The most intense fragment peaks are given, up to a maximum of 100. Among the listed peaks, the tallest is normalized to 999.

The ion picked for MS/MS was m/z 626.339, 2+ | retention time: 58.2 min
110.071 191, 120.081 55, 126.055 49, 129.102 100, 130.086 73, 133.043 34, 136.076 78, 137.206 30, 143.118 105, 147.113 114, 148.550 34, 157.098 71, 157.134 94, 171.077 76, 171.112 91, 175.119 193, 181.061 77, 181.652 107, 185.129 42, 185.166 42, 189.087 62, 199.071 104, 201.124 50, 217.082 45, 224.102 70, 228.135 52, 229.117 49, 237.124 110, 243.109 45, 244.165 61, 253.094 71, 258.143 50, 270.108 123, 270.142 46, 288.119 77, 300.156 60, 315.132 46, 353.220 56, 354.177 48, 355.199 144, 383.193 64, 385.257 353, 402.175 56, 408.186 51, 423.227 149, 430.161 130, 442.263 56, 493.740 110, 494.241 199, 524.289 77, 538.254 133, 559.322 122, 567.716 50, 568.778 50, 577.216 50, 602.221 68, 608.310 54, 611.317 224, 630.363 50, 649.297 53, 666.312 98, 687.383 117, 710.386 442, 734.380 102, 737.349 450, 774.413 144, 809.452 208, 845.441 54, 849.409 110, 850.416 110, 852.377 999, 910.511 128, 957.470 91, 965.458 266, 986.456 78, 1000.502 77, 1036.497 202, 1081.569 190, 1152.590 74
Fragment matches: 136.08: Y immonium | 143.12: a2 | 171.11: b2 | 175.12: y1 | 228.14: b3 | 243.11: int AGN | 524.29: y4 | 611.32: y5 | 710.39: y6 | 809.45: y7 | 910.51: y8 | 1081.57: y10 | 1152.59: y11
Ranked matches:
  VAGNTVVSSVYR [99%]
Modifications: none
Calculated monoisotopic mass: 1250.6619 Da
Share of listed intensity explained: 21%
Source protein: O-acyltransferase WSD1 C-terminal domain-containing protein (Rv1125, O06577)
Observed mass: 1250.663 Da
Order not fixed by the main ion series: S9-Y11
Likely also present: TYHDSFDPIR, 2+, precursor 625.79. Ions: 385.26: y3 | 402.18: b3 | 734.38: y6 | 849.41: y7

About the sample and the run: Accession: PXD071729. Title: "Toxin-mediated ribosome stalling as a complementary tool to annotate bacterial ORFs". organism=Mycobacterium tuberculosis H37Rv. Proteins were subjected to digestion with trypsin. Recorded on Orbitrap Eclipse.